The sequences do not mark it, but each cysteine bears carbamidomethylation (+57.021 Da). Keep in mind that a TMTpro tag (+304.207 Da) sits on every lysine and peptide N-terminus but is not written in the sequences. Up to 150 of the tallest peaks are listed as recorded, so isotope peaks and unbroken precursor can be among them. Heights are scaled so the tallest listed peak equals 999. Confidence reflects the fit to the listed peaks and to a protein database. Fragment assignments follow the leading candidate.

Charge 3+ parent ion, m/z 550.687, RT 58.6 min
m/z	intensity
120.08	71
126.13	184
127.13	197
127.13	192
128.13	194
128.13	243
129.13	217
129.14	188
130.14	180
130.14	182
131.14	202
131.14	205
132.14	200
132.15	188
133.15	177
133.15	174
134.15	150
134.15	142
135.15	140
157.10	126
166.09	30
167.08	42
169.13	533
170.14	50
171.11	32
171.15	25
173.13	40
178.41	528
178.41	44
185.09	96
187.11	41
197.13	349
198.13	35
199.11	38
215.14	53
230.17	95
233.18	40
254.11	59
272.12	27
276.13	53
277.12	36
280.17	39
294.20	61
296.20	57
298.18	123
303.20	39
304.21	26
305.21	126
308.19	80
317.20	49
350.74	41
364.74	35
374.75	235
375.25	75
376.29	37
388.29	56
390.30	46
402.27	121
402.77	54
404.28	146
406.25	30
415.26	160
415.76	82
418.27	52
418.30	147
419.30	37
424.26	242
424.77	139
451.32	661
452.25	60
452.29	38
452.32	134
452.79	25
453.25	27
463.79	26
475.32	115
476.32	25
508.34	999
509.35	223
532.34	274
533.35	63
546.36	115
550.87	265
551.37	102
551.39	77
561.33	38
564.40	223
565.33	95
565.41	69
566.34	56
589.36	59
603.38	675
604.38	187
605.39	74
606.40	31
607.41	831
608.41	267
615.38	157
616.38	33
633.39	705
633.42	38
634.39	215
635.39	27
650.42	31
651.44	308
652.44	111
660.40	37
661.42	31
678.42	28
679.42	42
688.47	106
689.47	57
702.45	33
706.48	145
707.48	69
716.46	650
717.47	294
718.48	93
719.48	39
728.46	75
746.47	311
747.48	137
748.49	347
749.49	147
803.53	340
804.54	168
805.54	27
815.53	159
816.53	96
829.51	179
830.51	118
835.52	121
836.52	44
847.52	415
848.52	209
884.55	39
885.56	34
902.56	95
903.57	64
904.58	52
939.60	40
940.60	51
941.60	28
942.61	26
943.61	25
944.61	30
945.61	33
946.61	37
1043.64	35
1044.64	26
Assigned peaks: 451.32 -> y1; 508.34 -> y2; 607.41 -> y3; 304.21 -> y3^2; 706.48 -> y4; 803.53 -> y5; 402.27 -> y5^2; 418.30 -> b1; 532.34 -> b2; 633.39 -> b3; 746.47 -> b4; 847.52 -> b5; 1043.64 -> b7; 688.47 -> y4-H2O; 615.38 -> b3-H2O; 728.46 -> b4-H2O; 829.51 -> b5-H2O; 390.30 -> a1; 605.39 -> a3; 718.48 -> a4; 157.10 -> internal VG; 169.13 -> internal PV-CO; 171.11 -> internal TP-CO; 197.13 -> internal PV; 199.11 -> internal TP; 215.14 -> internal TI; 280.17 -> internal TPV-H2O; 296.20 -> internal PVV; 298.18 -> internal TPV; 305.21 -> whole tag; 126.13 -> reporter ion; 127.13 -> reporter ion; 127.13 -> reporter ion; 128.13 -> reporter ion; 128.13 -> reporter ion; 129.13 -> reporter ion; 129.14 -> reporter ion; 130.14 -> reporter ion; 130.14 -> reporter ion; 131.14 -> reporter ion; 131.14 -> reporter ion; 132.14 -> reporter ion; 132.15 -> reporter ion; 133.15 -> reporter ion; 133.15 -> reporter ion; 134.15 -> reporter ion; 134.15 -> reporter ion; 135.15 -> reporter ion; 170.14 -> internal PV-CO+i; 198.13 -> internal PV+i; 402.77 -> y5^2+i; 419.30 -> b1+i; 452.32 -> y1+i; 509.35 -> y2+i; 533.35 -> b2+i; 606.40 -> a3+i; 608.41 -> y3+i; 616.38 -> b3-H2O+i; 634.39 -> b3+i; 635.39 -> b3+2i; 689.47 -> y4-H2O+i; 707.48 -> y4+i; 719.48 -> a4+i; 747.48 -> b4+i; 804.54 -> y5+i; 805.54 -> y5+2i; 830.51 -> b5-H2O+i; 848.52 -> b5+i; 1044.64 -> b7+i
Best candidate: LNTITPVVGK, firm
Modified residues: only the fixed ones; Formula: C63[13C]14H134N14[15N]4O20; Monoisotopic mass: 1649.0373 Da; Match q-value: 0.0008; Taxon: Homo sapiens; Measured neutral mass: 1649.039 Da; Residues whose order the peaks leave open: none

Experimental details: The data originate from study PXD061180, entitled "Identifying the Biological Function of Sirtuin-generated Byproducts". Species: Homo sapiens. Experimental condition: strain: HCT116; material: cell lysate; extract: soluble fraction after 48-58 °C heat gradient; multiplexed treatments: water control, O-acetyl-ADP-ribose, ADP-ribose, nicotinamide, NAD, AMP (1 mM each). Digestion enzyme: trypsin. How were the spectra acquired? On Orbitrap Fusion Lumos, using HCD.